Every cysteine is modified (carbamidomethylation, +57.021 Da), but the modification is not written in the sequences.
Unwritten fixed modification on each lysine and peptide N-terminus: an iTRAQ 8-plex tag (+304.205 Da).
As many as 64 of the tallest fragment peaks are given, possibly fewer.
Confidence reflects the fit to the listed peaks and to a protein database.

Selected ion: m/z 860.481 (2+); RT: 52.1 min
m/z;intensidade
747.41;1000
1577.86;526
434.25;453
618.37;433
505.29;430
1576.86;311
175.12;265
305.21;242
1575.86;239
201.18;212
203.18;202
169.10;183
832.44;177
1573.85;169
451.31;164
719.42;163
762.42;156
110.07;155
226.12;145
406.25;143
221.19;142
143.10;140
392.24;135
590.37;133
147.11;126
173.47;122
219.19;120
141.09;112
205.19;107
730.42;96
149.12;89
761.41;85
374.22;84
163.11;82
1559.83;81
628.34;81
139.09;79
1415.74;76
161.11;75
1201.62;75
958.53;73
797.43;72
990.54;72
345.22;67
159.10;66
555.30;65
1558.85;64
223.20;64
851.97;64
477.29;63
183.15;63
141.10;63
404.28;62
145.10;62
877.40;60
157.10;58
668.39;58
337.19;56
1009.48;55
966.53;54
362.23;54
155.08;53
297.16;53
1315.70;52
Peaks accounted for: y1 175.12, b4 762.42, b1 406.25, y6 730.42, y10 1201.62, y8 958.53, b6 990.54, parent-17^2+ 851.97
Putative IDs:
1) TINEVENQVLTR (0.90)
Modified residues: only the fixed ones | Chemical formula: C66[13C]7H126N21[15N]O25 | Calculated monoisotopic mass: 1718.9470 Da | Cleavages seen: 5 of 11 | Observed mass: 1718.947 Da

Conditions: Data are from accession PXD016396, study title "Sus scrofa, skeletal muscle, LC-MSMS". Sample: Sus scrofa domesticus. Enzyme: trypsin. Instrument: Orbitrap Fusion, HCD.